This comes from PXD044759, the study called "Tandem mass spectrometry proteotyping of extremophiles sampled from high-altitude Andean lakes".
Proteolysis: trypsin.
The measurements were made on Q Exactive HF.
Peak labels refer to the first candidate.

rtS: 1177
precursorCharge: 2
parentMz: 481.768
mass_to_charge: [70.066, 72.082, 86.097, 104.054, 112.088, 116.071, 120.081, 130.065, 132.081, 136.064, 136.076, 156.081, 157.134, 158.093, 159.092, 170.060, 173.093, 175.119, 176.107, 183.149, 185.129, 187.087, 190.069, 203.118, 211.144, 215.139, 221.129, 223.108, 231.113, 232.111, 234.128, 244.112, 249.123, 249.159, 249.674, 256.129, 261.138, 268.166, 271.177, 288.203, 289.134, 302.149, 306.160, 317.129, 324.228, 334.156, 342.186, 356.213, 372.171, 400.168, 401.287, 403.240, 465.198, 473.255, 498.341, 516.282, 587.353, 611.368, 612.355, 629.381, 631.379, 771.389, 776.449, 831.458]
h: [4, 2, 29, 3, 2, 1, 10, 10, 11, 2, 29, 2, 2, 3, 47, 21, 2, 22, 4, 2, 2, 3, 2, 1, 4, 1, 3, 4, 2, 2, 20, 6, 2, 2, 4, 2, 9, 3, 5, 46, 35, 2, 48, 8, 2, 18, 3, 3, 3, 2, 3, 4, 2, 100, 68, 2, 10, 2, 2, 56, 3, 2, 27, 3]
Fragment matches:
ion	m/z
y1 +R	175.12
y2 +L	288.20
y3 +L	401.29
y4 +P	498.34
y4++	249.67
y5 +M	629.38
y6 +F	776.45
b2 +WF	334.16
b3 +M	465.20
y1-NH3	158.09
y2-NH3	271.18
y5-NH3	612.36
a2	306.16
parent-NH3++	473.26
int PL-CO	183.15
int PL	211.14
int PLL	324.23
int MPL	342.19
imm. P	70.07
imm. L/I	86.10
imm. M	104.05
imm. R-NH3	112.09
imm. F	120.08
imm. W	159.09
Rank 1: WFMPLLR (0.99)
Modifications: none | Elemental formula: C48H71N11O8S | Calculated mass: 961.5208 Da | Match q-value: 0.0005 | Measured neutral mass: 961.521 Da | Residues the ladder does not order: none